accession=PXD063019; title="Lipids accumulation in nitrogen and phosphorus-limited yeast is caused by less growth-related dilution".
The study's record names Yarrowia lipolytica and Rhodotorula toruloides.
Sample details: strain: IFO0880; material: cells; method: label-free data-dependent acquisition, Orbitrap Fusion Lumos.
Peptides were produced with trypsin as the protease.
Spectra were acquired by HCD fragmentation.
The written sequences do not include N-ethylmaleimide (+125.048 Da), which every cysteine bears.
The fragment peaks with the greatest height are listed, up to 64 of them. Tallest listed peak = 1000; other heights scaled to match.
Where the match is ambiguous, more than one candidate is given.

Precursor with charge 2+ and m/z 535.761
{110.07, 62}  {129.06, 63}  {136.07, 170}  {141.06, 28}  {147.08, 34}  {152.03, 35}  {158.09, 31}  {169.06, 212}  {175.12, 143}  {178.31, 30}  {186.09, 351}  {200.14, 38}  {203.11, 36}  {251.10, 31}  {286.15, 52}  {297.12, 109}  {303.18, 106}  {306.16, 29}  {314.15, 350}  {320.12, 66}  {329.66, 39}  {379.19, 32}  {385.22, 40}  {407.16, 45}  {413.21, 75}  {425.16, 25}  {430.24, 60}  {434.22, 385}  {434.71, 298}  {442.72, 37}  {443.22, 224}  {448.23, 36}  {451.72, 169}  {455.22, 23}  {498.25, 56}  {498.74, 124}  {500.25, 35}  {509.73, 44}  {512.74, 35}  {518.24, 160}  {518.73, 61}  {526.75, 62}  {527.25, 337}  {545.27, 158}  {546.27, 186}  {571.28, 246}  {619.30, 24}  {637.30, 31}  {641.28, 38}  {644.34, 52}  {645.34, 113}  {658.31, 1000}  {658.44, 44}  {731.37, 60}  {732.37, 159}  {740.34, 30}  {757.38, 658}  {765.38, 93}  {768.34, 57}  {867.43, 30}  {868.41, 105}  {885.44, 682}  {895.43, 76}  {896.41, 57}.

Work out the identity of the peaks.
175.12 y1 +R; 303.18 y2 +Q; 434.22 y3 +M; 571.28 y4 +H; 286.15 y4^2; 658.31 y5 +S; 329.66 y5^2; 757.38 y6 +V; 379.19 y6^2; 885.44 y7 +Q; 443.22 y7^2; 186.09 b2 +GQ; 314.15 b3 +Q; 413.21 b4 +V; 500.25 b5 +S; 637.30 b6 +H; 768.34 b7 +M; 896.41 b8 +Q; 641.28 y5-NH3; 740.34 y6-NH3; 867.43 y7-H2O; 868.41 y7-NH3; 434.71 y7-NH3^2; 498.25 y8-H2O^2; 498.74 y8-NH3^2; 169.06 b2-NH3; 297.12 b3-NH3; 619.30 b6-H2O; 158.09 a2; 385.22 a4; 526.75 prec-H2O^2; 527.25 prec-NH3^2; 110.07 H immonium

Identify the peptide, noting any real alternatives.
GQQVSHMQR
How sure: 99%
Other candidates: none

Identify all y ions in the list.
y1, y2, y3, y4, y5, y6 and y7.

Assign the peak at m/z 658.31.
The signal at m/z 658.31 is annotated y5: the last 5 residues (SHMQR), charge 1+.

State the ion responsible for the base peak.
The ion observed at m/z 658.31 is y5. It represents the last 5 residues (SHMQR), charge 1+.